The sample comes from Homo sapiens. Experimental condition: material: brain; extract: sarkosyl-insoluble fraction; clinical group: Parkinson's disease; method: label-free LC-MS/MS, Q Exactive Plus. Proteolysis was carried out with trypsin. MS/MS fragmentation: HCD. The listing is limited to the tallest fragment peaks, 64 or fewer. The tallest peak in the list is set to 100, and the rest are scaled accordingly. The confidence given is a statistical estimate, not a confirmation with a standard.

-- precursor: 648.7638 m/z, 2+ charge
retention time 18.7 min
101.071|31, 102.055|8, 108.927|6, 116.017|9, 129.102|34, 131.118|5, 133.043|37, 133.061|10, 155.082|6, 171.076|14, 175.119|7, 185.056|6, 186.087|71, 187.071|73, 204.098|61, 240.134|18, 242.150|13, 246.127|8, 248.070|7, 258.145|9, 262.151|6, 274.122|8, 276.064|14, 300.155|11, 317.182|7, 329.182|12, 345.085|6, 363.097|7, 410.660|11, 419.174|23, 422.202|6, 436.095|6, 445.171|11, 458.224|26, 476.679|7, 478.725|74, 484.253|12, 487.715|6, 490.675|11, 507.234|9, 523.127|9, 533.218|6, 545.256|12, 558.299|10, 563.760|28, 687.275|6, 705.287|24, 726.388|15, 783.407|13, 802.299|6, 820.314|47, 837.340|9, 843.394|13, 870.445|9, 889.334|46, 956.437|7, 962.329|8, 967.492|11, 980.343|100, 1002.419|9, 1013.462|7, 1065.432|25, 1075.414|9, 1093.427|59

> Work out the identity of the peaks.
- 101.07: Imm-Q
- 102.06: Imm-E
- 133.04: Imm-C(cam)
- 186.09: y2-H2O+
- 187.07: y2-NH3+
- 204.10: y2+
- 240.13: b2-H2O+
- 242.15: int LQ
- 246.13: int C[Carbamidomethyl]L-CO
- 248.07: int SC[Carbamidomethyl]
- 258.15: b2+
- 274.12: int C[Carbamidomethyl]L
- 276.06: int C[Carbamidomethyl]D
- 300.16: y3-NH3+
- 317.18: y3+
- 329.18: b3+
- 345.09: int SC[Carbamidomethyl]D-H2O
- 363.10: int SC[Carbamidomethyl]D
- 410.66: b7++
- 436.10: int C[Carbamidomethyl]DC[Carbamidomethyl]
- 458.22: b4+
- 490.68: b8++
- 523.13: int SC[Carbamidomethyl]DC[Carbamidomethyl]
- 545.26: b5+
- 687.28: b6-H2O+
- 705.29: b6+
- 802.30: b7-H2O+
- 820.31: b7+
- 962.33: b8-H2O+
- 980.34: b8+
- 1065.43: a9+
- 1075.41: b9-H2O+
- 1093.43: b9+

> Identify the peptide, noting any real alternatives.
KEAESC[Carbamidomethyl]DC[Carbamidomethyl]LQG
Assignment confidence: 99%

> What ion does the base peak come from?
The peak at m/z 980.343 is assigned to b8+, which represents the first 8 residues (KEAESCDC), charge 1+.

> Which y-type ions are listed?
y2 and y3.

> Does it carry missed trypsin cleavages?
Missed cleavages: 1; C-terminal to K1.

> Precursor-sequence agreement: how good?
m/z calculated: 648.7634. Resulting error: +0.7 ppm.